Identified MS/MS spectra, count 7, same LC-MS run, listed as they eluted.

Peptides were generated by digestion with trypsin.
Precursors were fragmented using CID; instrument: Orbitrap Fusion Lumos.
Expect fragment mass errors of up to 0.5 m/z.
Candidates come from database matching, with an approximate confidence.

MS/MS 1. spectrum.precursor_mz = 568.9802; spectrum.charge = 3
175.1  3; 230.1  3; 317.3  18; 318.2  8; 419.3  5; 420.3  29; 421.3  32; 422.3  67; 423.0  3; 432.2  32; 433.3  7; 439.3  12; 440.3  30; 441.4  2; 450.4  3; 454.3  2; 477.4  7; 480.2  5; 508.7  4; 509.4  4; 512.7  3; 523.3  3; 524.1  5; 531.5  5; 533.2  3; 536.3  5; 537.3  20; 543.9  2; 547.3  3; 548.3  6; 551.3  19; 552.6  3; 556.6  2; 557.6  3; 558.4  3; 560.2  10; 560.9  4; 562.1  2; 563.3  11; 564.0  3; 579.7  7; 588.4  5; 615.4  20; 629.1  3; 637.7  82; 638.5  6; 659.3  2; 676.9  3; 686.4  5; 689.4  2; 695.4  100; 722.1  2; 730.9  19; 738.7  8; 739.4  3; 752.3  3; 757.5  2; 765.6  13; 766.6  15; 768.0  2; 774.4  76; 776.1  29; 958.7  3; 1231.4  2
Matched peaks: y(1) +R = 175.1, y(5) = 547.3, y(8)^2 +AAK(tmt) = 524.1, b(3) +(tmt)-SDV = 531.5, b(10)^2 = 730.9, y(3) or b(1) = 317.3, y(4) or b(2) = 432.2, y(10)^2 or b(8)^2 = 637.7, y(11)^2 or b(9)^2 = 695.4, p-H2O^3 = 563.3
Ranking:
#1 (tmt)-SDVQAAK(tmt)DDAAR (95%)
Formula: C65[13C]8H123N19[15N]2O25
Calculated mass: 1703.9208 Da
Precursor error: -1.2 ppm
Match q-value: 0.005
Order taken from the database: S1-V3, A5-K7, D8-A10

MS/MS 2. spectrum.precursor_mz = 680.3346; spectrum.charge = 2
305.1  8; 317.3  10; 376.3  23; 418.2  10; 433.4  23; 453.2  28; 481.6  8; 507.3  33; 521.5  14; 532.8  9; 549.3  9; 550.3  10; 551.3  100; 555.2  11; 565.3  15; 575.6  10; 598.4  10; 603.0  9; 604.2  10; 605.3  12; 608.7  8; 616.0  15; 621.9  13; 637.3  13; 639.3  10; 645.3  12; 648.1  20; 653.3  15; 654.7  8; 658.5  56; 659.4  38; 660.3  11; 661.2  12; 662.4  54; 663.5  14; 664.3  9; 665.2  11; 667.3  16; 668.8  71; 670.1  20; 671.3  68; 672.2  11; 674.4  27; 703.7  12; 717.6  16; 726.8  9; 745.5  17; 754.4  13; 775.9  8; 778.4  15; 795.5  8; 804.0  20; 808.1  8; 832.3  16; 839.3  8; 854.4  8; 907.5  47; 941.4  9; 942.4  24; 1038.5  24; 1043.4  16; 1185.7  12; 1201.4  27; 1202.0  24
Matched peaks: y(3) +MFR = 453.2, y(7) = 839.3, y(8) +C = 942.4, y(9) +T = 1043.4, b(1) +[+229.1629]-S = 317.3, b(2) +T = 418.2, b(6) = 778.4, b(7) +E = 907.5, b(8) +M = 1038.5, b(9) +F = 1185.7, y(2)-NH3 = 305.1, b(4)-H2O = 604.2, b(5)-H2O = 661.2, p-H2O^2 = 671.3
Ranking:
#1 [+229.1629]-STCTGVEMFR (90%)

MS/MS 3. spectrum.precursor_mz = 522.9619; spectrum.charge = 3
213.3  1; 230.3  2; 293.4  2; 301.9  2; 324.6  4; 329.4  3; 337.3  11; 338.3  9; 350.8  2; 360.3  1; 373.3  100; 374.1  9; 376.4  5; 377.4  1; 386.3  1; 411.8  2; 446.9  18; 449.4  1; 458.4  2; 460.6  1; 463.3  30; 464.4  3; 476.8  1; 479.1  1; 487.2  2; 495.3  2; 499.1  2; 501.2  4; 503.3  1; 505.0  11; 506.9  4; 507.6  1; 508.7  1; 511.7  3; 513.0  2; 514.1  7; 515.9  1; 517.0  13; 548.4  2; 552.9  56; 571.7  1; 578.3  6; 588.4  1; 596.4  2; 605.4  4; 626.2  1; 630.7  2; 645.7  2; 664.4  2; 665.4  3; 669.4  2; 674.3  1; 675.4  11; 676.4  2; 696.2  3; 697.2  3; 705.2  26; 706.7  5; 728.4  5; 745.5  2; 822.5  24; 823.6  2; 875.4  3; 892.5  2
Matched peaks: y(1) +K(tmt) = 376.4, y(2) +S = 463.3, y(3) +D = 578.3, y(4) +P = 675.4, y(5) +F = 822.5, b(4) = 745.5, b(4)^2 = 373.3, b(5) +F = 892.5, b(5)^2 = 446.9, b(6)^2 +P = 495.3, b(7)^2 +D = 552.9, b(8)^2 +S = 596.4, b(4)-NH3 = 728.4, p-H2O^3 = 517.0, y(1) M+1 = 377.4, y(2) M+1 = 464.4, y(4) M+1 = 676.4, y(5) M+1 = 823.6
Ranking:
#1 (tmt)-RPFDFPDSK(tmt) (99%)
Formula: C67[13C]8H113N15[15N]2O19
Calculated mass: 1565.8608 Da
Precursor error: +2.0 ppm
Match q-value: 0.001
Order taken from the database: R1-D4

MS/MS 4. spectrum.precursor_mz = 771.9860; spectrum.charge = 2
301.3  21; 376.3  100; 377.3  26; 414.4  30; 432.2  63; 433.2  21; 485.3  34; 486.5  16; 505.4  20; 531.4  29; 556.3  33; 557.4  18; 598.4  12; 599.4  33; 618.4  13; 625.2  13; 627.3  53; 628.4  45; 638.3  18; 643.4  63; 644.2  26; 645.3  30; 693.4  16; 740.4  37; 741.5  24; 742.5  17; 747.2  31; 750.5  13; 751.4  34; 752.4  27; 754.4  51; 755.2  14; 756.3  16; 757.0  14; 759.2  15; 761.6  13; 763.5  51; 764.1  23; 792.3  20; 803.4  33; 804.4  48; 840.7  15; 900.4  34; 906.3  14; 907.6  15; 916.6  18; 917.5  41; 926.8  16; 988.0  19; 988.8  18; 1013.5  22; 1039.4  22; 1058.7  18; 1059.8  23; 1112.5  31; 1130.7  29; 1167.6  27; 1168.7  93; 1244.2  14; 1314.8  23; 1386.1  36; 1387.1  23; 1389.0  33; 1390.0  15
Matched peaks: y(1) +K(tmt) = 376.3, y(2) +E = 505.4, y(3) +I = 618.4, y(5) +GQ = 803.4, y(6) +L = 916.6, y(8) +AA = 1058.7, b(3) +(tmt)-ALA = 485.3, b(4) +A = 556.3, b(5) +A = 627.3, b(6) +L = 740.4, b(10) = 1167.6, b(8)-H2O = 907.6, y(1) M+1 = 377.3
Ranking:
#1 (tmt)-ALAAALGQIEK(tmt) (99%)
Formula: C64[13C]8H125N15[15N]2O19
Calculated mass: 1541.9547 Da
Precursor error: +1.8 ppm
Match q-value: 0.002
Order taken from the database: A1-A3, G7-Q8

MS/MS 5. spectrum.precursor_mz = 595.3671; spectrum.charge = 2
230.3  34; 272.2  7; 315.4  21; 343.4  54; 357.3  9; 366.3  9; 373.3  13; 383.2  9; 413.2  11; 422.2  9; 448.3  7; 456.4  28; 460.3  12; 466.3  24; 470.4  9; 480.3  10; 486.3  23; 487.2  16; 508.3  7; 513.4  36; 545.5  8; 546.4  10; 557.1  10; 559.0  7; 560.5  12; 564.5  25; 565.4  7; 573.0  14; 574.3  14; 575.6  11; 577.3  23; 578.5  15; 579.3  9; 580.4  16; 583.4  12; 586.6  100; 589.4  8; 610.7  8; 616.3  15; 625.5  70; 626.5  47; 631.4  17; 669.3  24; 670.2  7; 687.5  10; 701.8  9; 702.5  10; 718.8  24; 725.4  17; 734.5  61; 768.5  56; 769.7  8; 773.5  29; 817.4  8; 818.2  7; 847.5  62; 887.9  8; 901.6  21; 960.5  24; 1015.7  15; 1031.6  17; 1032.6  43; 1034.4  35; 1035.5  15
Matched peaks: y(4) = 564.5, y(6) +GL = 734.5, y(7) +L = 847.5, b(1) +(tmt)-L = 343.4, b(2) +L = 456.4, b(3) +G = 513.4, b(5) +LF = 773.5, b(6) +Q = 901.6, b(7) +N = 1015.7, y(2)-NH3 = 272.2, a(1) = 315.4, p-H2O^2 = 586.6, y(4) M+1 = 565.4
Ranking:
#1 (tmt)-LLGLFQNR (99%)
Formula: C52[13C]4H93N14[15N]O13
Calculated mass: 1188.7182 Da
Precursor error: +1.2 ppm
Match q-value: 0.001
Order taken from the database: none

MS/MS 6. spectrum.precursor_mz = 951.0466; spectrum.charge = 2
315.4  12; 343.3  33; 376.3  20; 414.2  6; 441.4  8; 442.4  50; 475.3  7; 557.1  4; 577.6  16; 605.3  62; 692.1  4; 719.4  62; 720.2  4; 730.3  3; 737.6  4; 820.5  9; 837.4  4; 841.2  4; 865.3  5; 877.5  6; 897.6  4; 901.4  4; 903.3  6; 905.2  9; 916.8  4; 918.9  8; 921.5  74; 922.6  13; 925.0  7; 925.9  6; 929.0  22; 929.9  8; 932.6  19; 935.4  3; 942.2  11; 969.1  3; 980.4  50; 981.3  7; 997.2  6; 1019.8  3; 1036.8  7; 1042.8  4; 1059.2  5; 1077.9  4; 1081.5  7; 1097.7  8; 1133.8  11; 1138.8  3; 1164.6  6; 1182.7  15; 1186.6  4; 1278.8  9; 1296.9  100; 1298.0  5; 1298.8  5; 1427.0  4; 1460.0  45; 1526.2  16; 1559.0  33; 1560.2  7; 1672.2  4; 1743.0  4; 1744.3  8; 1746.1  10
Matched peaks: y(1) +K(tmt) = 376.3, y(2) +V = 475.3, y(4) +PF = 719.4, y(5) +T = 820.5, y(6) +T = 921.5, y(7) +D = 1036.8, y(9) +PY = 1296.9, y(10) +Y = 1460.0, y(11) +V = 1559.0, b(1) +(tmt)-I = 343.3, b(2) +V = 442.4, b(3) +Y = 605.3, b(6) +PYD = 980.4, b(7) +T = 1081.5, b(8) +T = 1182.7, b(10) +PF = 1427.0, y(9)-H2O = 1278.8, b(8)-H2O = 1164.6, a(1) = 315.4, a(2) = 414.2, a(3) = 577.6, p-H2O^2 = 942.2, y(6) M+1 = 922.6, b(6) M+1 = 981.3, y(9) M+1 = 1298.0, y(11) M+1 = 1560.2
Ranking:
#1 (tmt)-IVYPYDTTPFVK(tmt) (99%)
Formula: C87[13C]8H143N15[15N]2O23
Calculated mass: 1900.0752 Da
Precursor error: +1.8 ppm
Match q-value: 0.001
Order taken from the database: P4-Y5, P9-F10

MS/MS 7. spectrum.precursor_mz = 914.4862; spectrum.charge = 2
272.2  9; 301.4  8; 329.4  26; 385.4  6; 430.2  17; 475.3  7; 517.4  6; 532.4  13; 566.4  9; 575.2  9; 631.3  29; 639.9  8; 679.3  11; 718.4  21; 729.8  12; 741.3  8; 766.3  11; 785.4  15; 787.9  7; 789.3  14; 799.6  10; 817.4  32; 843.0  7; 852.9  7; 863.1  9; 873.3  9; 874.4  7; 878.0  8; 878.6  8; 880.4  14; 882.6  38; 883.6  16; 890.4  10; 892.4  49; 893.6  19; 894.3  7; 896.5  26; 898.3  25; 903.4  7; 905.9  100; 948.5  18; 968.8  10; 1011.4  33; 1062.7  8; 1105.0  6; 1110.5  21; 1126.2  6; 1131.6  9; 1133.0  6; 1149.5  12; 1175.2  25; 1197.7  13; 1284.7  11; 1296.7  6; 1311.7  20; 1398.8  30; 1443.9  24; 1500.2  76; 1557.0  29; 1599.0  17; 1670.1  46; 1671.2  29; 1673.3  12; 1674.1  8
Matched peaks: y(2) +PR = 272.2, y(3) +I = 385.4, y(4) +F = 532.4, y(5) +F = 679.3, y(6) +S = 766.3, y(7) +N = 880.4, y(8) +M = 1011.4, y(9) +V = 1110.5, y(10) +S = 1197.7, y(11) +N = 1311.7, y(12) +S = 1398.8, b(1) +(tmt)-V = 329.4, b(2) +T = 430.2, b(3) +S = 517.4, b(4) +N = 631.3, b(5) +S = 718.4, b(6) +V = 817.4, b(7) +M = 948.5, b(8) +N = 1062.7, b(9) +S = 1149.5, b(10) +F = 1296.7, y(13)-H2O^2 = 741.3, b(9)-H2O = 1131.6, a(1) = 301.4, p-H2O^2 = 905.9
Ranking:
#1 (tmt)-VTSNSVMNSFFIPR (99%)
Formula: C79[13C]4H131N20[15N]O23S
Calculated mass: 1826.9552 Da
Precursor error: +1.5 ppm
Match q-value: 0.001
Order taken from the database: P13-R14